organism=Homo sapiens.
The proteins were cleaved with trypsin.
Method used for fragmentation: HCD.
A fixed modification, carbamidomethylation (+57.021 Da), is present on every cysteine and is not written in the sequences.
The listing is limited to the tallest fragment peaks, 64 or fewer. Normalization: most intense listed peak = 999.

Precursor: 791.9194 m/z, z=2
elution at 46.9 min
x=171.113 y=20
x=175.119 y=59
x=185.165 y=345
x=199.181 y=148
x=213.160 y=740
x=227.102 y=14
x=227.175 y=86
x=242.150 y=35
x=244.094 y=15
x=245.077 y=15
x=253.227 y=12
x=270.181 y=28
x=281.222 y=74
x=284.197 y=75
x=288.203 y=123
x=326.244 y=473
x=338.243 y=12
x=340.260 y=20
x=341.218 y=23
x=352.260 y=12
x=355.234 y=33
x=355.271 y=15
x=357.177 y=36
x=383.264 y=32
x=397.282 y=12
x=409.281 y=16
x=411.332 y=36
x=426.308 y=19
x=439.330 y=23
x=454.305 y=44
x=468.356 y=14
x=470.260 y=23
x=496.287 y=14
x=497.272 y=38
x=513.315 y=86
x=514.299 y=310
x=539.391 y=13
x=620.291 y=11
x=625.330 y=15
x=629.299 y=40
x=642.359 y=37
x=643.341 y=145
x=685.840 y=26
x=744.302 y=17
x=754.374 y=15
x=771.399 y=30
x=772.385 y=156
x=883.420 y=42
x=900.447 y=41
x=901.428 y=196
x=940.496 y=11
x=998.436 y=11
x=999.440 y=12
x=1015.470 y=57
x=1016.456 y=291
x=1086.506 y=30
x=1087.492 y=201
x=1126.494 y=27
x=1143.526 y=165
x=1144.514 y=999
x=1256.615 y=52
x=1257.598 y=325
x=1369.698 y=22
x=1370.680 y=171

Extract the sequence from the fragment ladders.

The precursor m/z of 791.9194 at charge 2+ translates to a neutral mass of 1581.824 Da.

y series read C-terminus first; origin at water plus a proton (19.018):
y1 175.119: +156.101 = R
y2 288.203: +113.084 = L/I
y4 514.299: +226.096 = a gap that may be E + P (this step gives no order)
y5 643.341: +129.042 = E
y6 772.385: +129.044 = E
y7 901.428: +129.043 = E
y8 1016.456: +115.028 = D
y9 1087.492: +71.036 = A
y10 1144.514: +57.022 = G
y11 1257.598: +113.084 = L/I
y12 1370.680: +113.082 = L/I
What remains between the final y ion and the whole peptide (MH+)? 212.15 = a gap that may be L/I + V (this step gives no order)

b series from the N-terminal end, starting value H+ (1.007):
b2 213.160: +212.153 = a gap that may be L/I + V (this step gives no order)
b3 326.244: +113.084 = L/I
b4 439.330: +113.086 = L/I
b 940.496: +501.166 = a stretch that the mass alone does not identify

These steps get as far as [212.153 Da]LLGADEEE[226.096 Da]LR, leaving the gaps open. I and L are not distinguished.

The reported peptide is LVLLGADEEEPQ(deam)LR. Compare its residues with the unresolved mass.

LV accounts for the 212.153 gap (calc. 212.152).
PQ(deam) accounts for the 226.096 gap (calc. 226.095).
Calculated mass 1581.825 Da; observed 1581.824 Da.

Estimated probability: 99%
Fragment assignments:
- 1144.514: y10
- 213.160: b2
- 326.244: b3
- 185.165: a2
- 1257.598: y11
- 514.299: y4
- 1016.456: y8
- 1087.492: y9
- 901.428: y7
- 1370.680: y12
- 772.385: y6
- 199.181: int(LL-CO)
- 643.341: y5
- 288.203: y2
- 227.175: int(LL)
- 284.197: int(LLG)
- 175.119: y1
- 883.420: y7-H2O
- 629.299: y11 2+
- 497.272: y4-NH3
- 357.177: int(LGAD)
- 411.332: a4
- 242.150: int(LGA)
- 355.234: int(LLGA)
- 383.264: int(VLLG)
- 1126.494: y10-H2O
- 685.840: y12 2+
- 439.330: b4
- 171.113: int(LG)
- 625.330: y5-H2O
- 244.094: int(GAD)
- 754.374: y6-H2O
- 245.077: int(DE)
- 496.287: y4-H2O
- 227.102: int(EP)
- 999.440: y8-H2O iso1
- 940.496: b9
- 998.436: y8-H2O
- 620.291: y11-H2O 2+